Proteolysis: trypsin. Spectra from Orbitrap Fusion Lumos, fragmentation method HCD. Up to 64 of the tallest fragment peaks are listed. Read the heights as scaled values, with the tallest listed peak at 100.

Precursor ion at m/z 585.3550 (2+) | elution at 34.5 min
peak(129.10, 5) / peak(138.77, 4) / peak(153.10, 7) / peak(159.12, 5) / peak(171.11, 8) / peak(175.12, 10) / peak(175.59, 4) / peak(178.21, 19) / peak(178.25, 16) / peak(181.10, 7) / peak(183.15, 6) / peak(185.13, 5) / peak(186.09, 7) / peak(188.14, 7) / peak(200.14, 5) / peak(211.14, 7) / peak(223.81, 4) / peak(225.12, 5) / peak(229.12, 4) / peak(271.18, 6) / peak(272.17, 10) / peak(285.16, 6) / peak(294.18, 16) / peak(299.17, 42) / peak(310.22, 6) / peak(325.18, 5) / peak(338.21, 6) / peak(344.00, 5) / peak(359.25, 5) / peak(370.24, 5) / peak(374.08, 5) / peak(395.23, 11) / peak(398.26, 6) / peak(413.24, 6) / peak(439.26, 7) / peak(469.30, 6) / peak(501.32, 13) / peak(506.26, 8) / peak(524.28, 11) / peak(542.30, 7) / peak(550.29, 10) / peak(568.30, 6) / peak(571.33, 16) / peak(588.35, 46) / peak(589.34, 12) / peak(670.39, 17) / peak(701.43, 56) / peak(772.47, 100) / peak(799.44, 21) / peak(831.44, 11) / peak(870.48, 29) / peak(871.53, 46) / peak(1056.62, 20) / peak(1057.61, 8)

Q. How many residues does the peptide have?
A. It contains 12 residues.

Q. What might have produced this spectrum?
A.
#1 IGQVALSAAALR, 99%

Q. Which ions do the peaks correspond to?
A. {"b2-H2O": 153.10, "b2": 171.11, "y1": 175.12, "internal-AL": 185.13, "internal-GQ": 186.09, "a3": 271.18, "internal-GQV": 285.16, "b3": 299.17, "y5": 501.32, "y6-NH3": 571.33, "y6": 588.35, "y7": 701.43, "y8": 772.47, "y9": 871.53, "y11": 1056.62}